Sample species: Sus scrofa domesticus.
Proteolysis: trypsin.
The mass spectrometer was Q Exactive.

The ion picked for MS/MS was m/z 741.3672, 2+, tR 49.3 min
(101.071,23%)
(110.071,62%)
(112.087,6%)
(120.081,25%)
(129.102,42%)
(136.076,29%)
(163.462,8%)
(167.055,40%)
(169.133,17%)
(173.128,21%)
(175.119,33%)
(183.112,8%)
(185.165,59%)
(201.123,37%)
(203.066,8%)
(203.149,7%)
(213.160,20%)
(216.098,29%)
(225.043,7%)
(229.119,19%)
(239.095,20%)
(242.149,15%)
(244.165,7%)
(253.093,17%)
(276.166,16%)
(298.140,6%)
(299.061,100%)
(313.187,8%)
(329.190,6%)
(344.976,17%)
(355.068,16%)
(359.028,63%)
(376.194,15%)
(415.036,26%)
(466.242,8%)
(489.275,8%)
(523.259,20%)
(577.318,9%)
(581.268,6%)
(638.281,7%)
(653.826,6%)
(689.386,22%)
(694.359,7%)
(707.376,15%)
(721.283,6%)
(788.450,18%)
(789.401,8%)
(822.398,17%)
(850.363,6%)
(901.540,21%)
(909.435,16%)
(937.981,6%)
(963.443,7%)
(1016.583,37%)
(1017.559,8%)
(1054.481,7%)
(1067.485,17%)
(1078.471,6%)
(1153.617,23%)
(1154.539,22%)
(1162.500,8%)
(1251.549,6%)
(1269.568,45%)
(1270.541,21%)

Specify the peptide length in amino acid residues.
The peptide is 14 residues long.

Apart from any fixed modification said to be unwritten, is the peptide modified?
No, none.

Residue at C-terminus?
Arginine, i.e. R.

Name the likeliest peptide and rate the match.
VIDSGTSDFALSNR, confident, 99%

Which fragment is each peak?
* 175.12 = y1
* 376.19 = y3
* 489.28 = y4
* 707.38 = y6
* 822.40 = y7
* 909.44 = y8
* 1154.54 = y11
* 1269.57 = y12
* 213.16 = b2
* 1251.55 = y12-H2O
* 185.17 = a2
* 112.09 = R-NH3 immonium
* 120.08 = F immonium

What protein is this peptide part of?
Alpha-mannosidase (MAN2A2, A0A8D1QN26), residues 755 to 768 (shared; other genes: 20).

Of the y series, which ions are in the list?
y1, y3, y4, y6, y7, y8, y11 and y12.